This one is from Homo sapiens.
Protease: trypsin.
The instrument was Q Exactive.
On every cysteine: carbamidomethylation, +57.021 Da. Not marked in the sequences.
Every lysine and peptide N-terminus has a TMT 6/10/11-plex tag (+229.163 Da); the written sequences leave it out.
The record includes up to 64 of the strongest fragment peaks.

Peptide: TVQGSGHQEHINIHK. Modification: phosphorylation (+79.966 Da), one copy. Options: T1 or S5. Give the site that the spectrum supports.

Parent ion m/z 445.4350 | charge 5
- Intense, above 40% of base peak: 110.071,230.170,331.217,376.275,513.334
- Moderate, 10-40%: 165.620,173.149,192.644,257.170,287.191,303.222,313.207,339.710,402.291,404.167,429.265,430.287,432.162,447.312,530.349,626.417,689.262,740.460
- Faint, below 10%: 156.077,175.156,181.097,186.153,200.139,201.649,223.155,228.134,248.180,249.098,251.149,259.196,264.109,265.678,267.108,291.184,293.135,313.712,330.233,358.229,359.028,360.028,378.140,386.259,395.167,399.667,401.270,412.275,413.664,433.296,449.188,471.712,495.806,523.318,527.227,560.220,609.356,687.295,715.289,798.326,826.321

The modification is located at S5, i.e. TVQGS(+79.97)GHQEHINIHK. The site that agrees with b1 at 331.217 and b2 at 430.287 is S5 and not T1.

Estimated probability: 0.99
Labelled peaks: 110.071 = immonium H, 200.139 = internal-VQ-CO, 223.155 = internal-HI-CO, 228.134 = internal-VQ, 230.170 = intact tag, 249.098 = internal-EH-H2O, 251.149 = internal-HI, 257.170 = y2²⁺, 267.108 = internal-EH, 303.222 = a1, 313.712 = y3²⁺, 331.217 = b1, 376.275 = y1, 395.167 = internal-HQE, 402.291 = a2, 412.275 = b2-H2O, 430.287 = b2, 495.806 = y6²⁺, 513.334 = y2, 530.349 = a3, 626.417 = y3, 740.460 = y4